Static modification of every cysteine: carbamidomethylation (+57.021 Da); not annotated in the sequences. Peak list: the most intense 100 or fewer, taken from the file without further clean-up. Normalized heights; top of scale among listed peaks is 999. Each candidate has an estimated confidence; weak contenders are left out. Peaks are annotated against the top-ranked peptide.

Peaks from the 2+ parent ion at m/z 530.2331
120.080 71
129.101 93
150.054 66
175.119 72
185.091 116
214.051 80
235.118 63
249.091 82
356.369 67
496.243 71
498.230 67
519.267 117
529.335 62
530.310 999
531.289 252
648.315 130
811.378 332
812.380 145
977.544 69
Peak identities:
175.119: y1 +R
519.267: y4 +ALC
648.315: y5 +E
811.378: y6 +Y
249.091: b2 +TM[Oxidation]
185.091: b2-CH4SO
812.380: y6 isotope
Sequence: TM[Oxidation]YEALCR, 0.99
PTMs: oxidation on M2 | Chemical formula: C43H70N12O15S2 | Monoisotopic mass: 1058.4525 Da | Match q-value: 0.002 | Source protein: Prolyl 4-hydroxylase subunit alpha-1 (dpy-18, Q10576) | Protein's organism: Caenorhabditis elegans | Precursor neutral mass: 1058.452 Da

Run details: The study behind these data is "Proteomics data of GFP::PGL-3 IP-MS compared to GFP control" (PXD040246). The sample analysed here came from Caenorhabditis elegans. Experimental condition: material: embryos; treatment: heat stress (26 °C); extract: GFP-Trap immunoprecipitation. Protein digestion was performed with trypsin. Precursors were fragmented using HCD; instrument: Orbitrap Exploris 480.